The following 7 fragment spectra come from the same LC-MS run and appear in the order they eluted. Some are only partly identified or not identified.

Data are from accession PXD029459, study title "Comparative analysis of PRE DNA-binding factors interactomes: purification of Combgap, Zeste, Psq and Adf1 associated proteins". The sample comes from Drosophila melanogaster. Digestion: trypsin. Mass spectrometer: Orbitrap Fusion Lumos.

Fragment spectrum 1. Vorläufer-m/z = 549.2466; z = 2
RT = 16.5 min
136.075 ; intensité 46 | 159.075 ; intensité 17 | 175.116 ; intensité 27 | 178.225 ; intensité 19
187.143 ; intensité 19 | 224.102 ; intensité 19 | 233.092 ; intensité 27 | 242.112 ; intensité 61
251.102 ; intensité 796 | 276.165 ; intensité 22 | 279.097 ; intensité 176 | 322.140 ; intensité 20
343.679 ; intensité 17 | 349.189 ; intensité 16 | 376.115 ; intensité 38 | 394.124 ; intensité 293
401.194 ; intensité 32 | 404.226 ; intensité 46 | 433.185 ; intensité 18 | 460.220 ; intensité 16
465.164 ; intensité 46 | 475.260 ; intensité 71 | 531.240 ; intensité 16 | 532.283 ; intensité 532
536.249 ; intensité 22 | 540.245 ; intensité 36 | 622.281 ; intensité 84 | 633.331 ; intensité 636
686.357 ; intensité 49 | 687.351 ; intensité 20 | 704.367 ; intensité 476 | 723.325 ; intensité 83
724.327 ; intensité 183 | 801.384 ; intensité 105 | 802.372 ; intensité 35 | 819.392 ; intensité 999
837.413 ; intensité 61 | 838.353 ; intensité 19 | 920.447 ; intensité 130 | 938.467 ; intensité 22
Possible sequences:
1. DYDATGAQTR [99%]
Intensity explained: 84%
Bonds covered: 8 of 9
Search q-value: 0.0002
Neutral mass: 1096.479 Da
Fragment matches: 136.075 Y immonium, 159.075 internal TG, 175.116 y1, 251.102 a2, 276.165 y2, 279.097 b2, 343.679 y7-H2O^2, 376.115 b3-H2O, 394.124 b3, 401.194 y8-H2O^2, 404.226 y3, 465.164 b4, 475.260 y4, 532.283 y5, 540.245 precursor-H2O^2, 633.331 y6, 686.357 y7-H2O, 704.367 y7, 801.384 y8-H2O, 802.372 y8-NH3, 819.392 y8

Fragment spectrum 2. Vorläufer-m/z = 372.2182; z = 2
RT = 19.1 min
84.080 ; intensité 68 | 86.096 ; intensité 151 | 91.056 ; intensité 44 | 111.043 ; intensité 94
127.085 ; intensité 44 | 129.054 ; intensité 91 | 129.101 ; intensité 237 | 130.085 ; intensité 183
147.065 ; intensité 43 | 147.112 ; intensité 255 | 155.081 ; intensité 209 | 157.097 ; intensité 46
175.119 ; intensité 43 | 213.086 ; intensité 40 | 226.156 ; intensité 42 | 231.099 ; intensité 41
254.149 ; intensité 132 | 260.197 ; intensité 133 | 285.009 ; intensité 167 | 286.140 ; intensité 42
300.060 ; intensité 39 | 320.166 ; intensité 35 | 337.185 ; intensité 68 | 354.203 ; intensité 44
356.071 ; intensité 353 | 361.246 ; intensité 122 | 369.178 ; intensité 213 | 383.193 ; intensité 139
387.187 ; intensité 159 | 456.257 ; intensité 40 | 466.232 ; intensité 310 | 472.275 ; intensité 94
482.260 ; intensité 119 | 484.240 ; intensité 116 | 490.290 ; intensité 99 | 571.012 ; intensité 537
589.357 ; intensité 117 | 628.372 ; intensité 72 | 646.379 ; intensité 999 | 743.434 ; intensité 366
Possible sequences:
1. PGVETIK [99%]
Intensity explained: 69%
Bonds covered: 6 of 6
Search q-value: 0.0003
Neutral mass: 742.422 Da
Fragment matches: 84.080 K-NH3 immonium, 86.096 L/I immonium, 127.085 a2, 129.101 y1-H2O, 130.085 y1-NH3, 147.112 y1, 155.081 b2, 157.097 internal GV, 213.086 internal ET-H2O, 226.156 a3, 231.099 internal ET, 254.149 b3, 260.197 y2, 286.140 internal GVE, 361.246 y3, 383.193 b4, 387.187 internal GVET, 466.232 b5-H2O, 472.275 y4-H2O, 484.240 b5, 490.290 y4, 589.357 y5, 628.372 y6-H2O, 646.379 y6, 743.434 precursor

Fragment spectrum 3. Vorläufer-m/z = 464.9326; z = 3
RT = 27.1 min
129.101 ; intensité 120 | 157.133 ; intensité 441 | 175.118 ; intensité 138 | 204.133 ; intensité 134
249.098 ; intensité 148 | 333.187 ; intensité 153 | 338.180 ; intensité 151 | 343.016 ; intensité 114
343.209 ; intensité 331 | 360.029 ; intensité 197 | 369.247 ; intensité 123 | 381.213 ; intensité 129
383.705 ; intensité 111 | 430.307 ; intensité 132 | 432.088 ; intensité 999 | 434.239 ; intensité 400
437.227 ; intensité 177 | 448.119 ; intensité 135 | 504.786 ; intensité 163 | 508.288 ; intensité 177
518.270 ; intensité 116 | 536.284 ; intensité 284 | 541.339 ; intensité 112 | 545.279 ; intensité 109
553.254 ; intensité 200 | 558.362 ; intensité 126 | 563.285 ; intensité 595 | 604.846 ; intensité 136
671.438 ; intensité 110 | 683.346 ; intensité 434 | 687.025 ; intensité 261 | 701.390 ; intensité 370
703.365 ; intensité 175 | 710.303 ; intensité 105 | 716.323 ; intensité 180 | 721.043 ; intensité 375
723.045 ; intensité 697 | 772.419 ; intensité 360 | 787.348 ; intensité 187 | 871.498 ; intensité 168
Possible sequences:
1. AILSHVAPATEVGK [90%]
Intensity explained: 19%
Bonds covered: 6 of 13
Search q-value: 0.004
Neutral mass: 1391.776 Da
Fragment matches: 157.133 a2, 204.133 y2, 504.786 y10^2, 604.846 y12^2, 701.390 y7, 772.419 y8, 871.498 y9

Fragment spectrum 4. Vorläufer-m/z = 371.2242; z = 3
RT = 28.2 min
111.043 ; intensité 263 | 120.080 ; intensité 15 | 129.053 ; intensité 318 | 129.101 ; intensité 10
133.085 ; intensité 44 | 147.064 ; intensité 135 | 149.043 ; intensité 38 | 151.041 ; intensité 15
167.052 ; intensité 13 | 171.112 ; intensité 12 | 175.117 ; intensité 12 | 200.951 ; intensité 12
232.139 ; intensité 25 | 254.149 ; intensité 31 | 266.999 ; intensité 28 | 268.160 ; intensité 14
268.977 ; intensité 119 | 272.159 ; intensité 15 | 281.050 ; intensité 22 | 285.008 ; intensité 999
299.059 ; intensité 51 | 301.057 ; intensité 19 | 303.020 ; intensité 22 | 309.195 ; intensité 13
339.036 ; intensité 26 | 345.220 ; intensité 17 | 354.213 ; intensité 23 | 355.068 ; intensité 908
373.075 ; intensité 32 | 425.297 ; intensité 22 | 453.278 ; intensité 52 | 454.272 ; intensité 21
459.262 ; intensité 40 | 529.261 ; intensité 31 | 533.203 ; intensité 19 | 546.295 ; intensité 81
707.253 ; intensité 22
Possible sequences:
1. KGPAVLSNLGR [90%]
Intensity explained: 9%
Bonds covered: 7 of 10
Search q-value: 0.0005
Neutral mass: 1110.651 Da
Fragment matches: 133.085 b3-H2O^2, 175.117 y1, 232.139 y2, 345.220 y3, 354.213 b4, 453.278 b5, 459.262 y4, 529.261 y5-NH3, 546.295 y5

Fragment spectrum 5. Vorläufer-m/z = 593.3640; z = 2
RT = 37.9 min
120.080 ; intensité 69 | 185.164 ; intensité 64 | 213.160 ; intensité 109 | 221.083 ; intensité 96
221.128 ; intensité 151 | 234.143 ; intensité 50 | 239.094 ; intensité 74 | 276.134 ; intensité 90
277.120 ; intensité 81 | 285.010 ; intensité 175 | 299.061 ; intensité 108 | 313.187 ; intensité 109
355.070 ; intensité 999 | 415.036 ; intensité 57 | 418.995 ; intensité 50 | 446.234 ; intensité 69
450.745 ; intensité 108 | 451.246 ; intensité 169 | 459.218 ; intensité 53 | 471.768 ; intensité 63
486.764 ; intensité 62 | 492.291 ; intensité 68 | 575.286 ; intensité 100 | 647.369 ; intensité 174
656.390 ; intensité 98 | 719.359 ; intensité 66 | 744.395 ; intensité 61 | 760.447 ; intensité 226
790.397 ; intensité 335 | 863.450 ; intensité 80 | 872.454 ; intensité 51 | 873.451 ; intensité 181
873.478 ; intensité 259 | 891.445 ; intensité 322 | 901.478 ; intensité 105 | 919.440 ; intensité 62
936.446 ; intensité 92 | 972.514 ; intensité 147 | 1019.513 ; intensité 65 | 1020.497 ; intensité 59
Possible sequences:
1. LAQIIATSIQK [90%]
Intensity explained: 11%
Bonds covered: 3 of 10
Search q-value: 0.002
Neutral mass: 1184.713 Da
Fragment matches: 313.187 b3, 492.291 y9-H2O^2, 647.369 y6, 760.447 y7

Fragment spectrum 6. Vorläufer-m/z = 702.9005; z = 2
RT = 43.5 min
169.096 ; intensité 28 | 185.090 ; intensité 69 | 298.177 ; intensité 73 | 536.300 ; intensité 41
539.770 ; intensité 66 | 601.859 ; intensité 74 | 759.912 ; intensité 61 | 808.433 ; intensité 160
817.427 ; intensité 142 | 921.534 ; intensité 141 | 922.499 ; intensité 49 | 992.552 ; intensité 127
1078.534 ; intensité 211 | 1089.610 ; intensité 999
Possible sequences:
1. TTLPALTTTVTGTK [90%]
Intensity explained: 76%
Bonds covered: 5 of 13
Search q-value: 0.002
Neutral mass: 1403.786 Da
Fragment matches: 169.096 internal PA, 185.090 b2-H2O, 298.177 b3-H2O, 536.300 y11-H2O^2, 601.859 y12^2, 808.433 y8, 921.534 y9, 992.552 y10, 1089.610 y11

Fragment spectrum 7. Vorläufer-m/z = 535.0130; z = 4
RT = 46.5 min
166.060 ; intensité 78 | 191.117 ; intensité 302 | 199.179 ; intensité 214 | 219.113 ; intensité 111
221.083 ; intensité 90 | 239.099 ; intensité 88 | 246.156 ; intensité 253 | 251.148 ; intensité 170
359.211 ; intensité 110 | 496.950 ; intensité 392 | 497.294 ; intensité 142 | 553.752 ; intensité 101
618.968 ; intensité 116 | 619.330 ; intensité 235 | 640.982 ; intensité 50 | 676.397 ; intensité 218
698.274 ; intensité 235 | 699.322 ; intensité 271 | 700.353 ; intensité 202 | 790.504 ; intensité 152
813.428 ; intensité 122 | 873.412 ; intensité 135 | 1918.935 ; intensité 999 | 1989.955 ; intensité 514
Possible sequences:
1. FAFAQRPELGDM[Oxidation]HFIDAR [60%]
2. other [40%]
Neutral mass: 2136.023 Da
Fragment matches: 191.117 a2, 219.113 b2, 246.156 y2, 1918.935 y16, 1989.955 y17